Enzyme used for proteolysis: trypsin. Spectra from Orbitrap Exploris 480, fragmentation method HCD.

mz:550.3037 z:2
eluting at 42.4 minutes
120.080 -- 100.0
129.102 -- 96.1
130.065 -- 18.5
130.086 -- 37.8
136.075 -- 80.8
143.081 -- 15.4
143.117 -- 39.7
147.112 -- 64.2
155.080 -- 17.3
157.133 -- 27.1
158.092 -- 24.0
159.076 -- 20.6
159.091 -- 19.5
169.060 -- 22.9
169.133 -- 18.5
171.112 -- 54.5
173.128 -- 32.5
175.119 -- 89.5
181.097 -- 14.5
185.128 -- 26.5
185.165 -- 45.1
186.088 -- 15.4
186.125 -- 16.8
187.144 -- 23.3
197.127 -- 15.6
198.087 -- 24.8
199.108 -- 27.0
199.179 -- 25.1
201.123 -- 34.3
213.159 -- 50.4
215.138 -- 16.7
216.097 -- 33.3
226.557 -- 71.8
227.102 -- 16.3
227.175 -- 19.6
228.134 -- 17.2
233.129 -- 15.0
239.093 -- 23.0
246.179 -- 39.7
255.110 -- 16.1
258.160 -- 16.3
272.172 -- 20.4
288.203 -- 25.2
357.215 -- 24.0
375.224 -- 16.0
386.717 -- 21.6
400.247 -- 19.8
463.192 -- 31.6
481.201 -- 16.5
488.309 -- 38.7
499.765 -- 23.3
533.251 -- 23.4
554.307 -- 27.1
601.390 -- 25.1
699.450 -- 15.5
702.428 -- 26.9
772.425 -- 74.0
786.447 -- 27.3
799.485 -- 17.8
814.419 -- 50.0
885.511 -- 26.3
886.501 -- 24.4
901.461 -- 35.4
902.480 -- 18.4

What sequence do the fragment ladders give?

The neutral mass is 1098.593 Da for the 2+ precursor at m/z 550.3037.

y series | from C-terminus | start H2O + H+ (19.018):
y1 147.112: +128.094 = K
y2 246.179: +99.067 = V
y3 375.224: +129.045 = E
y4 488.309: +113.085 = L/I
y5 601.390: +113.081 = L/I
y6 702.428: +101.038 = T
y7 799.485: +97.057 = P
The whole peptide (MH+) lies 300.12 above the last y ion, matching a gap, perhaps H + Y, or N + W

Together the steps give [300.12 Da]PTLLEVK, with each open stretch written as its mass. Each L may be isoleucine.

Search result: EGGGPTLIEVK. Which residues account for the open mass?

- EGGG: calculated 300.107, observed 300.12
The whole peptide comes to 1098.592 Da, against 1098.593 measured.

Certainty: 99%
Fragment matches: 147.112 y(1) | 246.179 y(2) | 375.224 y(3) | 488.309 y(4) | 601.390 y(5) | 702.428 y(6) | 799.485 y(7) | 400.247 y(7) 2+ | 129.102 y(1)-H2O | 130.086 y(1)-NH3 | 357.215 y(3)-H2O | 169.060 b(2)-H2O | 481.201 b(6)-H2O | 159.076 a(2) | 216.097 a(3)